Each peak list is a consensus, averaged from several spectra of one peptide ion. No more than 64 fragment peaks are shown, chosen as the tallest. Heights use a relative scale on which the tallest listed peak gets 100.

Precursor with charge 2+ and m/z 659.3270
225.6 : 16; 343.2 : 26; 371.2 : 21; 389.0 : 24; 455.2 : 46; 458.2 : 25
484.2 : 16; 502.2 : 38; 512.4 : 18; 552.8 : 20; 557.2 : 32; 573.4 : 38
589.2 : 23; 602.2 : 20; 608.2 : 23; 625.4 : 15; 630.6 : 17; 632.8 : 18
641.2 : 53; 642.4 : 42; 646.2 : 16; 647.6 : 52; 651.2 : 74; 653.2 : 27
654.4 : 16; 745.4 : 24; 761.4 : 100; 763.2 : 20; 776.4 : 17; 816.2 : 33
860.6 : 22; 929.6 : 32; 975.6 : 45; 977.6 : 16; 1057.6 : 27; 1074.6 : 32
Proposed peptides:
1) NEVDVGMAIQNK	near certain
Bonds covered: 9 of 11 | Residues whose order the peaks leave open: G6-M7, N11-K12
Annotated peaks: {"y4": 502.2, "y5": 573.4, "y7": 761.4, "y8": 860.6, "y9": 975.6, "y10": 1074.6, "y11(2+)": 602.2, "b3": 343.2, "b4": 458.2, "b5": 557.2, "b7": 745.4, "b8": 816.2, "b9": 929.6, "b10": 1057.6, "y3-H2O": 371.2, "y4-H2O": 484.2, "precursor-NH3(2+)": 651.2}

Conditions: Source species: Danio rerio. Peptides were fragmented with CID. Fragment masses are of low resolution, good to about 0.5 m/z.